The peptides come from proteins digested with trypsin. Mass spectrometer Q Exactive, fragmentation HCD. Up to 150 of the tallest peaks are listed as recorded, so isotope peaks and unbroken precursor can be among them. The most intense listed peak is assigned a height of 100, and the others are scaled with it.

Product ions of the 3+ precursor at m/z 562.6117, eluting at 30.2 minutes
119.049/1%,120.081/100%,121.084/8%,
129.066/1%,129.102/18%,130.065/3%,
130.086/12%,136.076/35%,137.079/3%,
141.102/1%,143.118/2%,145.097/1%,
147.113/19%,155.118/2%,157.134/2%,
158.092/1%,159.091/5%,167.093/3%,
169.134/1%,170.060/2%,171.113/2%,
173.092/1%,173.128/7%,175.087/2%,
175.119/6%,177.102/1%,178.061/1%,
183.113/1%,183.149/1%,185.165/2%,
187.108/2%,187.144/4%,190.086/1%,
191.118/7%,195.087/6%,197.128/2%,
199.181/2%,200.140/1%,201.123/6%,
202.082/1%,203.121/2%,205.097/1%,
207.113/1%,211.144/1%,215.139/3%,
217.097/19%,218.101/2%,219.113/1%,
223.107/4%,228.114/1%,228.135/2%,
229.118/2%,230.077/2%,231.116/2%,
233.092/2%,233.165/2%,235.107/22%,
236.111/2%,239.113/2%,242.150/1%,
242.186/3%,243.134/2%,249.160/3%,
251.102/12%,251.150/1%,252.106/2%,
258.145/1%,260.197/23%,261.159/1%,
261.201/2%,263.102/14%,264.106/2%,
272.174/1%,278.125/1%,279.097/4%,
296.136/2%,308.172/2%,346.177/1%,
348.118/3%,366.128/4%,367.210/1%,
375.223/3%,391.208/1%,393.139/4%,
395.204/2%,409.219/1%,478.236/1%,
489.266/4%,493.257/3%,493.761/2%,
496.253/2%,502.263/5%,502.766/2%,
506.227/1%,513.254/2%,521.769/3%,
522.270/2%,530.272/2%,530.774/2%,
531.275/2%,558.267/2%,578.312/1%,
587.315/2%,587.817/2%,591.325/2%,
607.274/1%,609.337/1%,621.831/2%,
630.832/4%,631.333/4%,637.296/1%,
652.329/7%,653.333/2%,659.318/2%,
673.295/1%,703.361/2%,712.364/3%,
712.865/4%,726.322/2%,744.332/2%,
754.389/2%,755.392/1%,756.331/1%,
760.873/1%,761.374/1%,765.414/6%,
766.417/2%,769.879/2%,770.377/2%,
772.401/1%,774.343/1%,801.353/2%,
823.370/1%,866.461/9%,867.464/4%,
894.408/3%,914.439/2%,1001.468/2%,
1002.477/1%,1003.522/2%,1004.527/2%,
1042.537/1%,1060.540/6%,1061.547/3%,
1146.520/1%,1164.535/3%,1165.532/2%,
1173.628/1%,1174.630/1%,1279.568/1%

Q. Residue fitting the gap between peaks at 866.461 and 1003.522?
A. Gap: 137.061 | Match: histidine (H) | Residue mass: 137.059

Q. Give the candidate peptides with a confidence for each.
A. FDYSLGHTIYNDLK
Estimated confidence: 0.99
Close rivals: -

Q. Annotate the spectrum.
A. {"120.081": "Imm-F", "136.076": "Imm-Y", "260.197": "y2", "235.107": "a2", "147.113": "y1", "129.102": "y1-H2O", "263.102": "b2", "130.086": "y1-NH3", "251.102": "internal-YS", "866.461": "y7", "121.084": "Imm-F+i", "652.329": "y5", "173.128": "internal-SL-CO", "195.087": "internal-GH", "201.123": "internal-SL", "1060.540": "y9", "765.414": "y6", "502.263": "y8^2", "712.865": "y12^2+i", "630.832": "y11^2", "223.107": "internal-YS-CO", "279.097": "internal-DY", "187.144": "internal-TI-CO", "867.464": "y7+i", "393.139": "internal-YND", "366.128": "internal-DYS", "489.266": "y4", "631.333": "y11^2+i", "348.118": "internal-DYS-H2O", "215.139": "internal-TI", "1061.547": "y9+i", "493.257": "y8-H2O^2", "167.093": "internal-GH-CO", "242.186": "y2-H2O", "712.364": "y12^2", "137.079": "Imm-Y+i", "375.223": "y3", "521.769": "y9-H2O^2", "1003.522": "y8", "229.118": "internal-DL", "261.201": "y2+i", "587.315": "y10^2", "531.275": "y9^2+i", "143.118": "internal-LG-CO", "239.113": "internal-HT", "530.774": "y9^2", "233.092": "internal-YS-H2O", "296.136": "internal-GHT", "587.817": "y10^2+i", "395.204": "internal-SLGH", "264.106": "b2+i", "703.361": "y12-H2O^2", "236.111": "a2+i", "770.377": "y13^2+i", "252.106": "internal-YS+i", "769.879": "y13^2", "653.333": "y5+i", "522.270": "y9-H2O^2+i", "197.128": "internal-TI-H2O", "230.077": "internal-ND", "621.831": "y11-H2O^2", "1004.527": "y8+i", "308.172": "internal-LGH", "171.113": "internal-LG", "766.417": "y6+i", "493.761": "y8-H2O^2+i", "502.766": "y8^2+i", "761.374": "y13-H2O^2+i", "1173.628": "y10", "258.145": "internal-SLG", "1042.537": "y9-H2O", "278.125": "internal-GHT-H2O", "506.227": "internal-IYND", "760.873": "y13-H2O^2", "409.219": "internal-LGHT", "183.113": "internal-SL-H2O", "1174.630": "y10+i", "202.082": "internal-ND-CO", "578.312": "y10-H2O^2"}

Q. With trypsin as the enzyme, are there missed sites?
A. There are none.

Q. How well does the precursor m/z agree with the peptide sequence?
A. Using the theoretical m/z of 562.6105, one obtains an error of +2.1 ppm.